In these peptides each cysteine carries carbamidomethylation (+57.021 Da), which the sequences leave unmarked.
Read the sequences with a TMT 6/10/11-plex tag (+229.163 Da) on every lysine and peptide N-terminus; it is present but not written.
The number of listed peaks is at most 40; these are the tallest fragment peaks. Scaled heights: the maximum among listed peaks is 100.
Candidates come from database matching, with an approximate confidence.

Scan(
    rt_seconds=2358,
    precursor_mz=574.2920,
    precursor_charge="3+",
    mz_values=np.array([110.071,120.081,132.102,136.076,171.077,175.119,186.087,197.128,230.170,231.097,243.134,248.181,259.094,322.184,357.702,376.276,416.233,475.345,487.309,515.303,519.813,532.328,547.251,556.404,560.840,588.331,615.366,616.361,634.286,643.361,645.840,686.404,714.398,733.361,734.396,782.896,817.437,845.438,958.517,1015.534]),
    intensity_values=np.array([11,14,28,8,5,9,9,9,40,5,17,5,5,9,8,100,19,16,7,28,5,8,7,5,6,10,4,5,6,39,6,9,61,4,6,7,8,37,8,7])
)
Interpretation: GEVQAMLGQSTEEL 0.99
Calculated mass: 1719.8552 Da
Matched intensity: 54%
Cleavages seen: 8 of 13
Protein: Apolipoprotein E (APOE, P02649)
Location: 138-151
Taxon: Homo sapiens
Cleavage: one end was not made by the enzyme
Identified fragments:
ion	m/z
b5	714.398
tag ion	230.170
b4	643.361
b6	845.438
y1	132.102
b3	515.303
b2	416.233
y2-H2O	243.134
a5	686.404
internal GQ	186.087
b7	958.517
a3	487.309
b8	1015.534
internal TE	231.097
internal EE	259.094
a4	615.366

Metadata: Species sampled: Homo sapiens. Sample conditions: material: vitreous humor. Protein cleavage by trypsin. MS instrument: Orbitrap Exploris 480 | fragmentation: HCD.